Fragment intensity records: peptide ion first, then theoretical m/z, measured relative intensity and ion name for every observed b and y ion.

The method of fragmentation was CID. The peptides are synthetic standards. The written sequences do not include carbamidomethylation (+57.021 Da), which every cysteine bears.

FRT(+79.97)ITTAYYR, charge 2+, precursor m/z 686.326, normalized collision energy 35
304.177 100 b2
338.182 140 y2
350.165 20 b5^2+
387.693 20 y6^2+
444.235 10 y7^2+
485.191 20 b3
501.246 250 y3
517.739 120 b8^2+
572.283 290 y4
598.275 20 b4
599.271 30 b9^2+
612.792 20 y9^2+
673.330 999 y5
699.323 10 b5
774.378 30 y6
800.370 40 b6
871.407 100 b7
887.462 20 y7
1034.471 110 b8
1068.476 150 y8
1197.534 100 b9
1224.577 20 y9

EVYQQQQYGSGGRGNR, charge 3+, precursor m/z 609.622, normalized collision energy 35
229.118 38 b2
308.667 58 y6^2+
346.183 38 y3
352.183 58 y7^2+
380.694 231 y8^2+
462.226 211 y9^2+
502.284 134 y4
520.240 38 b4
526.255 346 y10^2+
559.306 38 y5
590.284 615 y11^2+
654.314 999 y12^2+
718.343 538 y13^2+
741.342 19 b13^2+
799.875 692 y14^2+

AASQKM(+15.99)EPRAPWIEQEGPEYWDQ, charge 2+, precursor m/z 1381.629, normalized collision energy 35
611.246 11 y4
633.302 33 b6
762.345 88 b7
837.341 44 y6
894.363 121 y7
1000.961 22 y16^2+
1015.499 33 b9
1023.405 44 y8
1076.510 44 b19^2+
1086.536 88 b10
1151.464 44 y9
1158.042 110 b20^2+
1203.047 44 y19^2+
1251.081 143 b21^2+
1267.076 22 y20^2+
1280.507 33 y10
1308.595 999 b22^2+
1310.592 121 y21^2+
1482.752 77 b13
1611.795 99 b14
1676.723 66 y13
1739.853 44 b15
1747.760 11 y14
1868.896 110 b16
1925.917 44 b17

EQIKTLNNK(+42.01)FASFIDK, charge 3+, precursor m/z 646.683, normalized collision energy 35
258.108 20 b2
262.140 100 y2
371.193 30 b3
375.224 30 y3
414.219 140 y7^2+
471.256 10 b8^2+
499.287 110 b4
522.292 110 y4
556.293 370 y9^2+
600.335 10 b5
609.324 360 y5
613.314 240 y10^2+
629.843 310 b10^2+
665.362 10 b11^2+
669.856 60 y11^2+
680.361 709 y6
708.878 10 b12^2+
713.419 30 b6
720.380 100 y12^2+
784.428 170 y13^2+
827.462 999 b7
838.954 20 b14^2+
840.970 260 y14^2+
896.467 30 b15^2+
941.505 120 b8
997.535 50 y8
1111.611 20 b9

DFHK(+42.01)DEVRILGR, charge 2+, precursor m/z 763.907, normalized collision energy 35
345.224 20 y3
400.162 30 b3
421.764 10 y7^2+
458.309 30 y4
535.257 20 b8^2+
564.330 30 y9^2+
570.267 60 b4
591.799 20 b9^2+
614.410 10 y5
632.860 90 y10^2+
648.341 30 b10^2+
676.852 30 b11^2+
685.294 160 b5
706.394 999 y11^2+
713.478 50 y6
814.337 40 b6
842.521 180 y7
913.405 10 b7
957.548 30 y8
1069.506 20 b8
1127.653 10 y9
1182.590 10 b9
1295.674 10 b10
1352.696 40 b11